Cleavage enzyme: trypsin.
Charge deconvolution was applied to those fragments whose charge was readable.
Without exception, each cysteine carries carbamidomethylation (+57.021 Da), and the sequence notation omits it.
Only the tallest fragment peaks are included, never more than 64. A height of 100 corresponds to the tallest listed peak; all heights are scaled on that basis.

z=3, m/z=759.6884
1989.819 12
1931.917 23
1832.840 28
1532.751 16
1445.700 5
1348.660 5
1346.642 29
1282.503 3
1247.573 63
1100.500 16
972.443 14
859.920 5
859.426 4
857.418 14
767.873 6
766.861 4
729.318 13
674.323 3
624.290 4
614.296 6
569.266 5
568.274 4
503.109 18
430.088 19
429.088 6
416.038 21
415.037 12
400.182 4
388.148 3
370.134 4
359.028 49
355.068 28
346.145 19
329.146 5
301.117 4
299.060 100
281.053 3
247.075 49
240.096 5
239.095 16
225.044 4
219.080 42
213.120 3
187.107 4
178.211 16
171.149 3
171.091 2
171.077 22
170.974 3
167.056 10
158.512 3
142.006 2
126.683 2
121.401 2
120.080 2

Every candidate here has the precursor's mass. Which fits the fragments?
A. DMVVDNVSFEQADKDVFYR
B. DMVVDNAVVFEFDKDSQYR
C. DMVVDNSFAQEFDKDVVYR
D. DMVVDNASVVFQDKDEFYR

D, namely DMVVDNASVVFQDKDEFYR. Matched b and y ions per candidate: 5 for A, 7 for B, 5 for C and 16 for D.

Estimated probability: 99%
Fragment ions:
  120.080 immonium F
  187.107 int. SV
  219.080 a2
  247.075 b2
  301.117 int. DNA
  329.146 int. VDN
  346.145 b3
  388.148 int. DNAS
  400.182 int. VDNA
  614.296 y4
  624.290 y9 2+
  729.318 y5
  766.861 y12 2+
  857.418 y6
  859.426 y14 2+
  859.920 y14 2+ isotope
  972.443 y7
  1100.500 y8
  1247.573 y9
  1346.642 y10
  1445.700 y11
  1532.751 y12
  1832.840 y15
  1931.917 y16